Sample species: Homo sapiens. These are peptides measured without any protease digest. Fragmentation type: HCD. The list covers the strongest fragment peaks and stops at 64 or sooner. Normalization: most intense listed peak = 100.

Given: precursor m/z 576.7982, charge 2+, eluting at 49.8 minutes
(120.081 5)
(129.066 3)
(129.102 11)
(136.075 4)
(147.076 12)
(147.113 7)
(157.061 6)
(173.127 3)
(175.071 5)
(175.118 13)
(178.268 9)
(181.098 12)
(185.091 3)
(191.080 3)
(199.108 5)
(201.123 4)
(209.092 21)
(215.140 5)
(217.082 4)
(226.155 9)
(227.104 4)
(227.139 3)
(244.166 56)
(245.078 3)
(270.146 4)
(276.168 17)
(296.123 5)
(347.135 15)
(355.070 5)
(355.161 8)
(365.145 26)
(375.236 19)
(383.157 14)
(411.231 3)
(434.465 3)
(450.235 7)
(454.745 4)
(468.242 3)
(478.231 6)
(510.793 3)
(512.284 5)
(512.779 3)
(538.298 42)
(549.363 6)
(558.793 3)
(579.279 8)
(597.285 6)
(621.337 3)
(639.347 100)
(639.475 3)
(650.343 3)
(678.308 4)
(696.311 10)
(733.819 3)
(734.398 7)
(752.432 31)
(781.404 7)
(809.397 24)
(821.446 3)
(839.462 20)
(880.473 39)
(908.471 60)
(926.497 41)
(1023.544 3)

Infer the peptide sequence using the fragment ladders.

Precursor (2+) at m/z 576.7982: neutral mass 1151.582 Da.

The y series is read from the C-terminus and starts from water plus a proton (19.018):
y1 175.118: +156.100 = R
y2 276.168: +101.050 = T
y3 375.236: +99.068 = V
y4 538.298: +163.062 = Y
y5 639.347: +101.049 = T
y6 752.432: +113.085 = L/I
y7 839.462: +87.030 = S
y8 926.497: +87.035 = S
y9 1023.544: +97.047 = P
Remainder from the last y ion to MH+: 129.05 = E

The peptide that matches is EPSSLTYVTR, with a calculated mass of 1151.582 Da. Telling L from I takes more than these masses.

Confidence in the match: confident, 99%
Ions assigned: 136.08 -> Y immonium, 147.08 -> int(SS-CO), 157.06 -> int(SS-H2O), 175.07 -> int(SS), 175.12 -> y1, 185.09 -> int(PS), 199.11 -> a2, 201.12 -> int(SL), 209.09 -> b2-H2O, 215.14 -> int(LT), 227.10 -> b2, 276.17 -> y2, 296.12 -> b3-H2O, 375.24 -> y3, 383.16 -> b4-H2O, 411.23 -> y7-H2O++, 454.75 -> y8-H2O++, 512.28 -> y9++, 538.30 -> y4, 597.29 -> b6-H2O, 621.34 -> y5-H2O, 639.35 -> y5, 752.43 -> y6, 821.45 -> y7-H2O, 839.46 -> y7, 908.47 -> y8-H2O, 926.50 -> y8, 1023.54 -> y9